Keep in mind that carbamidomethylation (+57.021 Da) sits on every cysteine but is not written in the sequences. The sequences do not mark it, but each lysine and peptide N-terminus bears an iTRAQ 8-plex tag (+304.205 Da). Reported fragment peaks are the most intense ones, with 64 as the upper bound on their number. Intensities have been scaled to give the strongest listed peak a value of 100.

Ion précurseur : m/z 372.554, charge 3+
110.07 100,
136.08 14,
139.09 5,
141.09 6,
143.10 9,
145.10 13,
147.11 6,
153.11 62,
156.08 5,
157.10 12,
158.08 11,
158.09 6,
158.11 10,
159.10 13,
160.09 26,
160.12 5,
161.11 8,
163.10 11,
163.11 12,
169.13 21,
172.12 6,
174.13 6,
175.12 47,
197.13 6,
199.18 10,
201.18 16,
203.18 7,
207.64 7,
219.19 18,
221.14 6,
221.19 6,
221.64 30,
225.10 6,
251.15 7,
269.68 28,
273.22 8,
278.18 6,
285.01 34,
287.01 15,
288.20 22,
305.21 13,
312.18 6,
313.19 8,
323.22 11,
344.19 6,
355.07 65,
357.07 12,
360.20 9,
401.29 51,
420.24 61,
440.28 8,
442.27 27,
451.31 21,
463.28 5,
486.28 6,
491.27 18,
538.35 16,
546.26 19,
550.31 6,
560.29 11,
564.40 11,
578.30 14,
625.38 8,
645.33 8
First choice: DASHLIR 99%
Mods: only the fixed ones
Fragment annotation: imm H at 110.07, b1 at 420.24, y3 at 401.29, y1 at 175.12, y4 2+ at 269.68, y2 at 288.20, b2 at 491.27, y4 at 538.35, b3 at 578.30, intact tag at 305.21, b3-H2O at 560.29, y5 2+ at 313.19, y5 at 625.38, a3 at 550.31, y1-NH3 at 158.09, a2 at 463.28

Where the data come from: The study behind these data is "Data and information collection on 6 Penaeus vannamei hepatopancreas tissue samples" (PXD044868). The sample is from Penaeus vannamei. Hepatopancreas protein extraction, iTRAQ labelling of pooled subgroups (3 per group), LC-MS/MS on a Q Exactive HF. The sample: material: hepatopancreas; treatment: white spot syndrome virus infection; time: 12 h post infection. Protease: trypsin. The data come from Q Exactive HF.